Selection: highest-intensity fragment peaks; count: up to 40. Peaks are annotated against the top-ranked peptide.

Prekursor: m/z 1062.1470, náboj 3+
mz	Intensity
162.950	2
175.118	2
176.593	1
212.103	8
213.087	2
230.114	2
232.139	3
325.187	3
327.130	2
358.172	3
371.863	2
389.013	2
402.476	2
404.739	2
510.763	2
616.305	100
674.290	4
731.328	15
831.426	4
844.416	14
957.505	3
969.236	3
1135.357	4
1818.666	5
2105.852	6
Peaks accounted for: 175.118 y1, 232.139 y2, 616.305 y6, 731.328 y7, 844.416 y8, 957.505 y9, 230.114 b2, 358.172 b3, 212.103 b2-H2O, 213.087 b2-NH3, 325.187 PNL internal, 327.130 DPN internal
Shortlist: {"TQQFFDEMEDPNLLEESSSLLDPSEAGR": "90%"}
Elemental formula: C135H206N34O53S
Theoretical neutral mass: 3183.4190 Da
Precursor error: +0.0 ppm
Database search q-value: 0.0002

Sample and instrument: Experimental condition: organism: Carassius carassius. Digestion of the proteins employed trypsin. MS instrument: Q Exactive.